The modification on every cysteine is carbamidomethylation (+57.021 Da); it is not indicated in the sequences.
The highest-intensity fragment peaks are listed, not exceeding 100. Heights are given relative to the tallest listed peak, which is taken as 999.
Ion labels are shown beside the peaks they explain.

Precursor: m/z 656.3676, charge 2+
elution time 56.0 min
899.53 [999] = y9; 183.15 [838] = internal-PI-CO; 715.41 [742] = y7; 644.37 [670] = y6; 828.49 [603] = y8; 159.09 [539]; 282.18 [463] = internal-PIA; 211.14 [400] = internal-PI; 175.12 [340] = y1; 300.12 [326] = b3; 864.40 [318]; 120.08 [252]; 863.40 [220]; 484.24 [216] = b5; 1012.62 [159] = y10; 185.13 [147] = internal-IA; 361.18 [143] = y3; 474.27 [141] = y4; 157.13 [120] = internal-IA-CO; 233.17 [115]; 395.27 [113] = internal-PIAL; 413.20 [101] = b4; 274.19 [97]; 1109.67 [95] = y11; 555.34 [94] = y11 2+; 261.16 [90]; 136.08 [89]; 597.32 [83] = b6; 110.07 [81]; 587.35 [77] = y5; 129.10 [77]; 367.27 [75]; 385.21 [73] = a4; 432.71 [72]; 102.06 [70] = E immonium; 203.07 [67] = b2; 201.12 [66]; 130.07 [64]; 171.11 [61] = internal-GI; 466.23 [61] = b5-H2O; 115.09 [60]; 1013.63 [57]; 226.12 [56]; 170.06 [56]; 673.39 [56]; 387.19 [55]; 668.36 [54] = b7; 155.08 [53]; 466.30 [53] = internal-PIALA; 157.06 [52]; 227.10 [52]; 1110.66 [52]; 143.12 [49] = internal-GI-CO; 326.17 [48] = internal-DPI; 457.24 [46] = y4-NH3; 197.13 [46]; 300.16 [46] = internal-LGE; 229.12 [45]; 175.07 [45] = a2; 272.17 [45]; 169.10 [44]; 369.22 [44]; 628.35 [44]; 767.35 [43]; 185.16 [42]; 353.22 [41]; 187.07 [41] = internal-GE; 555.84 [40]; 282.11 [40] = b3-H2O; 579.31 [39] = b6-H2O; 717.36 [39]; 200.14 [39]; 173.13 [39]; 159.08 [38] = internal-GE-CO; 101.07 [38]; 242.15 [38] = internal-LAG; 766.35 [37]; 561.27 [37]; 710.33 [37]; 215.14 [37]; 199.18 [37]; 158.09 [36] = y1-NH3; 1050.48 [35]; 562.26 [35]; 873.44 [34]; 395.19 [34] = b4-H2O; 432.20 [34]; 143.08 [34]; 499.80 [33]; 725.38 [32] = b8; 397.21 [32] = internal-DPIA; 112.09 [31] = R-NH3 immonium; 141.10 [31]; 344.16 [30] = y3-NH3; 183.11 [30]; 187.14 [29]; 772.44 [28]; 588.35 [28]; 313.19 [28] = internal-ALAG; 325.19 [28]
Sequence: SDPIALAGILGER - 99%
Modified residues: none
Elemental formula: C57H98N16O19
Precursor mass error: +0.9 ppm
Explained intensity: 67%
Bonds covered: 10 of 12
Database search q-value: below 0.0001
Precursor neutral mass: 1310.721 Da

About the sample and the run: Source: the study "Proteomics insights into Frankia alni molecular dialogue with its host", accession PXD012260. Origin (species): Frankia alni ACN14a. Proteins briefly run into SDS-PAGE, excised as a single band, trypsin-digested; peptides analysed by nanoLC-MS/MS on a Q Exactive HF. Sample conditions: strain: ACN14a. The peptides result from digestion with trypsin.